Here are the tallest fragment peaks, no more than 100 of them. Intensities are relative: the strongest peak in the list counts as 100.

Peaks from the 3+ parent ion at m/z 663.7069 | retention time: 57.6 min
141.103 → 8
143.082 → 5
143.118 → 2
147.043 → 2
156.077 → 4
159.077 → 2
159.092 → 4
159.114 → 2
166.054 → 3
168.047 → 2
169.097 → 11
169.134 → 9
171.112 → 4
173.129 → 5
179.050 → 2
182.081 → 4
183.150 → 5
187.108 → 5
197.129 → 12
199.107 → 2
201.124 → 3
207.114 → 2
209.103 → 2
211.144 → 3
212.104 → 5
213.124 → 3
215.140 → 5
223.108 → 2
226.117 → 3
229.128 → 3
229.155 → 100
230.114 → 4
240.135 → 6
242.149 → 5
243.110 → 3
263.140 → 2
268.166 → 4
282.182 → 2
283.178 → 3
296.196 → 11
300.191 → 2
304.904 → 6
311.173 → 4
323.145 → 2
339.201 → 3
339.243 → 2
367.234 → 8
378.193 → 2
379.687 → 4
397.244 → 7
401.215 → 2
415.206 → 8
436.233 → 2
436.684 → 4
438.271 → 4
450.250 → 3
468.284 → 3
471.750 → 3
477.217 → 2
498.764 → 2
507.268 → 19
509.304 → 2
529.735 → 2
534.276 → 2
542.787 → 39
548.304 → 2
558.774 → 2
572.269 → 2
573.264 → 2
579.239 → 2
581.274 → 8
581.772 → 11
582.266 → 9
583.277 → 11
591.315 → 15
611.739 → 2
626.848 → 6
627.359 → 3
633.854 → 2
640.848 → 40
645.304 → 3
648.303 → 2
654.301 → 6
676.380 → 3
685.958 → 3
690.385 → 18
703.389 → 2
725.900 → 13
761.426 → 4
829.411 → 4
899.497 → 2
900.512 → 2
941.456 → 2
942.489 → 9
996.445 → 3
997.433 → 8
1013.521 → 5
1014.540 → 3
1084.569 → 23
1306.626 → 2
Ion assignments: int(AP-CO) (141.103); int(AA) (143.082); int(VA-CO) (143.118); int(AP) (169.097); int(PV-CO) (169.134); int(VA) (171.112); int(PV) (197.129); int(AH) (209.103); y2-H2O (211.144); y2 (229.155); int(AAP) (240.135); int(VAA) (242.149); int(APV) (268.166); y3-H2O (282.182); int(PVV) (296.196); y3 (300.191); int(AAAP) (311.173); b3 (323.145); int(AAPV) (339.201); int(APVV) (367.234); b7^2 (379.687); y4 (397.244); b8^2 (415.206); int(HAIN) (436.233); int(PVVAA) (438.271); y5 (468.284); b9^2 (471.750); b5 (507.268); b11-NH3^2 (534.276); b11^2 (542.787); b12^2 (591.315); b13^2 (640.848); b14^2 (690.385); b15^2 (725.900); b16^2 (761.426); b8 (829.411); b9 (942.489); b10 (1013.521); b11 (1084.569)
Top candidate: NAHAINHAIAAPVVAAAPAPL
Conf.: secure, 99%
Lower-ranked matches: none found
PTMs: none
Precursor mass error: +1.7 ppm
Bonds covered: 15 of 20
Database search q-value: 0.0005
Species: Hermetia illucens
Measured neutral mass: 1988.099 Da

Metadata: Derived from Hermetia illucens. The sample: material: whole larvae; time: fifth-instar larvae, 24 h after challenge; treatment: untreated control; extract: 8 M urea lysate, ultrafiltration filtrate (peptides). Keep in mind that nobody digested this sample with a protease before measuring it. For these measurements the instrument was Q Exactive HF-X and fragmentation was done by HCD.